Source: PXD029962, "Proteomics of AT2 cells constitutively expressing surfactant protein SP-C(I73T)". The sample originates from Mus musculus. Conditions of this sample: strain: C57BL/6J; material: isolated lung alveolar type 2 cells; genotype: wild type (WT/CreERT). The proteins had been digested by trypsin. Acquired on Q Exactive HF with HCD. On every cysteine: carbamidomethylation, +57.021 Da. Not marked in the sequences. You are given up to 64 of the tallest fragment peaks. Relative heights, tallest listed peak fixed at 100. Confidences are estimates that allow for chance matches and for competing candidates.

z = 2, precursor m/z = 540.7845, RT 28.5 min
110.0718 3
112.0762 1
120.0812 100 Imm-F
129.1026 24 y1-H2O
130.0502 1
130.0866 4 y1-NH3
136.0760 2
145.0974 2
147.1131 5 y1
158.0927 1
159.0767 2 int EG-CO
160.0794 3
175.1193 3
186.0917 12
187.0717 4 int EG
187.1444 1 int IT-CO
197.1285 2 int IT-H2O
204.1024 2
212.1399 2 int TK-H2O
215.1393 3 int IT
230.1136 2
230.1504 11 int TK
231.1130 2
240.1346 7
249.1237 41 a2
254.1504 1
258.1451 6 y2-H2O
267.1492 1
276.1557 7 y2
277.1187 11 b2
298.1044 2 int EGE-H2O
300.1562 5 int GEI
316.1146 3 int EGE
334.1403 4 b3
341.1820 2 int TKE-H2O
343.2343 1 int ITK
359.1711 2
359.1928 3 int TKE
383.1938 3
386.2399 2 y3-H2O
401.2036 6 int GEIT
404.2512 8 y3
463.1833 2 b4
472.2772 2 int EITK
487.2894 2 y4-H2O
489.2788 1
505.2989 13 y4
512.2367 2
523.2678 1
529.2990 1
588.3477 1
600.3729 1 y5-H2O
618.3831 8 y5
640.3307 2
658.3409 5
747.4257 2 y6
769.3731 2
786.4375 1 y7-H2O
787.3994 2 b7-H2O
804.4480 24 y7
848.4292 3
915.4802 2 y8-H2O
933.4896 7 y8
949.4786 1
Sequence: FEGEITKEK
Probability: 99%
PTMs: none
Elemental formula: C48H77N11O17
Theoretical neutral mass: 1079.5499 Da
Backbone bonds with an ion: 8 of 8
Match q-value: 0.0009
Protein match: Protein disulfide-isomerase (P4hb, P09103)
Position in protein: 218-226
Organism: Mus musculus
Precursor neutral mass: 1079.554 Da
Termini: one end was not made by the enzyme